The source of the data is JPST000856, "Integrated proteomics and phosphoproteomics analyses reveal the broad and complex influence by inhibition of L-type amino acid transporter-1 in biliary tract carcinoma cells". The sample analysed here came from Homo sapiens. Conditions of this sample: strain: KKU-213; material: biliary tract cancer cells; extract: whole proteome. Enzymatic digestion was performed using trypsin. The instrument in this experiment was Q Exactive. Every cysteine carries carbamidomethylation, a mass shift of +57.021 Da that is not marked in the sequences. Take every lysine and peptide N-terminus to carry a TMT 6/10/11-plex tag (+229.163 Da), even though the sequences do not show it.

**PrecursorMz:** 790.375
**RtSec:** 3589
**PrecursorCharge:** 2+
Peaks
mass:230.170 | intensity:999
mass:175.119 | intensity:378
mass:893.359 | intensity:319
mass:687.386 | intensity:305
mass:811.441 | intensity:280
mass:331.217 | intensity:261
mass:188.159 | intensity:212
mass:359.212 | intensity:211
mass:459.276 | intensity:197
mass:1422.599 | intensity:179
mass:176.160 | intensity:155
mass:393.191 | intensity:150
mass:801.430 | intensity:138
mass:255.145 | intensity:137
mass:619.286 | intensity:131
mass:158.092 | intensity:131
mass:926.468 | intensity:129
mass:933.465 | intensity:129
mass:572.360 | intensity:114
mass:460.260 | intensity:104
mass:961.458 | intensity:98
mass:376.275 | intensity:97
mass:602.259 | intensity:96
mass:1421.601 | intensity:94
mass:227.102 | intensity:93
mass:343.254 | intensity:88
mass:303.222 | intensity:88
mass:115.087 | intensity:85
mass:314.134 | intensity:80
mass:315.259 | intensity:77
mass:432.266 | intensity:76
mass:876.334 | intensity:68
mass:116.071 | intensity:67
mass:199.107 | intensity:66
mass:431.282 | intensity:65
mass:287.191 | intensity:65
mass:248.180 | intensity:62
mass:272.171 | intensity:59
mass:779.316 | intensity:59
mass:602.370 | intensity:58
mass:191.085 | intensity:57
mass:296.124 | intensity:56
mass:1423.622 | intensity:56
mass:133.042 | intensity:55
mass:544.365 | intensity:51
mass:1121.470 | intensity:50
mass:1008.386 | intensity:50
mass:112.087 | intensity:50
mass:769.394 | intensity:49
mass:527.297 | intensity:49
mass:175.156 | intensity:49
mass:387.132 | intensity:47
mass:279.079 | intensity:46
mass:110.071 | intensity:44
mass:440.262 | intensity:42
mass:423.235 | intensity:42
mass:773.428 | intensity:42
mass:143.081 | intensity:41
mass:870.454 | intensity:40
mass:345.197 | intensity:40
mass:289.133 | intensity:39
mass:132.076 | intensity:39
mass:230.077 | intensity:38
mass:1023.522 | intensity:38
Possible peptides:
* TQLDNCPESMR (99%)
Mods: only the fixed ones | Chemical formula: C60[13C]4H107N18[15N]O23S2 | Bonds covered: 8 of 10 | Protein: Pleckstrin homology-like domain family B member 2 (PHLDB2, Q86SQ0) | Residues: 691-701
Peak labels: 112.087: R-NH3 immonium; 133.042: C(cam) immonium; 158.092: y1-NH3; 175.119: y1; 230.170: tag ion; 289.133: y2-NH3; 296.124: internal-PES-H2O; 303.222: a1; 314.134: internal-PES; 331.217: b1; 387.132: internal-CPE; 393.191: y3; 431.282: a2; 459.276: b2; 544.365: a3; 572.360: b3; 602.259: y5-NH3; 619.286: y5; 687.386: b4; 779.316: y6; 801.430: b5; 876.334: y7-NH3; 893.359: y7; 933.465: a6; 961.458: b6; 1008.386: y8; 1121.470: y9